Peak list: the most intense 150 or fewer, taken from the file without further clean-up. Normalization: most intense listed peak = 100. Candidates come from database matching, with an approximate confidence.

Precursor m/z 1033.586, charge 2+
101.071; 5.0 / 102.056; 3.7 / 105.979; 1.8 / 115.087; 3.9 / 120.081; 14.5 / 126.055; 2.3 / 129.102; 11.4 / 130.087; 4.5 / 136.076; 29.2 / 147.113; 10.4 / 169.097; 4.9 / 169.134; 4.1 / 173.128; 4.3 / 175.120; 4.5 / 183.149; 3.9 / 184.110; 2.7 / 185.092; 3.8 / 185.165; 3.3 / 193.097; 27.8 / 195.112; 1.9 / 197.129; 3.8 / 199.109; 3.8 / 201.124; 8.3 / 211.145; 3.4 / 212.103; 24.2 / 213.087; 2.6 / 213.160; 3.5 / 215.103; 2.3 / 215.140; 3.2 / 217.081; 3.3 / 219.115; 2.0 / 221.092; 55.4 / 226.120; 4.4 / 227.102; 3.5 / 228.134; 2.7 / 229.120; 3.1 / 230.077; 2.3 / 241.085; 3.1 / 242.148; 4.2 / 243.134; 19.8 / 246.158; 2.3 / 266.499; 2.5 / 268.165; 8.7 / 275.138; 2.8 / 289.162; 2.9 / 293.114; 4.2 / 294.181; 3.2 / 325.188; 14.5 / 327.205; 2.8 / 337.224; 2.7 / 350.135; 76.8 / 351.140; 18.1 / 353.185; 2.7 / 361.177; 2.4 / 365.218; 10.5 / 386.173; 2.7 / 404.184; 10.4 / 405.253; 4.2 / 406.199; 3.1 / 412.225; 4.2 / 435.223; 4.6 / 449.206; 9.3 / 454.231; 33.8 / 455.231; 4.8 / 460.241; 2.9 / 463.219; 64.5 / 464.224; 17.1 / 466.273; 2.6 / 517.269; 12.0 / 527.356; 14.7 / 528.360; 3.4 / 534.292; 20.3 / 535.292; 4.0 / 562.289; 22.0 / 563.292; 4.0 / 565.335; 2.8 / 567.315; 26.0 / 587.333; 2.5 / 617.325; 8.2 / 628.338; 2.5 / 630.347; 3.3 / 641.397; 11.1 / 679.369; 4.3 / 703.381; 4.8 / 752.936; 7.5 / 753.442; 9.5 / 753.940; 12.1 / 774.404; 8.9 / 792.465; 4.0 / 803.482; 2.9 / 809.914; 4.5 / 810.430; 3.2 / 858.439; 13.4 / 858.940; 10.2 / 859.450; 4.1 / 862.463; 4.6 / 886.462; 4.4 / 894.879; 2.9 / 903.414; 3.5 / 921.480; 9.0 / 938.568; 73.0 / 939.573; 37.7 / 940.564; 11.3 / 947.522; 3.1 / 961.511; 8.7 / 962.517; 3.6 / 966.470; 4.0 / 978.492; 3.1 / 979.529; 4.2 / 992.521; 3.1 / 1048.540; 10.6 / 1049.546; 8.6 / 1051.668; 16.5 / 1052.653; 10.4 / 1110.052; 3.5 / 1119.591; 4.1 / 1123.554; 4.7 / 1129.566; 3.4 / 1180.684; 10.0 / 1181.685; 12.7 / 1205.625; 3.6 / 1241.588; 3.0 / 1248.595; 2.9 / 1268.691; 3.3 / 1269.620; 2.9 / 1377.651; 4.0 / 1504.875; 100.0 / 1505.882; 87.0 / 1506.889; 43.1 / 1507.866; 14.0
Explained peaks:
y_14 1504.875
y_14 M+1 1505.882
b_3 350.135
y_9 938.568
b_4 463.219
b_2 221.092
y_14 M+2 1506.889
y_9 M+1 939.573
internal PNLE 454.231
imm. Y 136.076
a_2 193.097
internal PNLEI 567.315
internal PN 212.103
b_5 562.289
a_5 534.292
internal EL 243.134
b_3 M+1 351.140
b_4 M+1 464.224
y_5 527.356
internal PNL 325.188
y_11 M+1 1181.685
y_14^2+ M+2 753.940
y_1-H2O 129.102
y_6 641.397
y_1 147.113
y_11 1180.684
y_14^2+ M+1 753.442
internal PVA 268.165
internal TV 201.124
y_14^2+ 752.936
internal PNLE M+1 455.231
a_4 435.223
y_1-NH3 130.087
b_8 886.462
internal TV-CO 173.128
internal YE 293.114
internal VP-CO 169.134
b_5 M+1 563.292
a_5 M+1 535.292
internal IP-CO 183.149
internal VP 197.129
internal PT 199.109
imm. E 102.056
internal LV 213.160
y_5 M+1 528.360
internal IP 211.145
internal LV-CO 185.165
internal EL-CO 215.140
internal YEL 406.199
internal NL 228.134
internal PN-CO 184.110
Best candidate: GYELVPNLEIPTVNPVAIK
How sure: very strong, 99%
Next best: n/a
Modified residues: none; Molecular formula: C96H156N22O28; Monoisotopic mass: 2065.1459 Da; Cleavages seen: 9 of 18; Protein's organism: Homo sapiens; Order taken from the database: G1-Y2, P6-L8, E9-I10, P11-V13, P15-I18

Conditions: Sample organism: Homo sapiens. Sample conditions: material: cell line; strain: SKOV3IP1. Protease: trypsin. MS/MS fragmentation: HCD.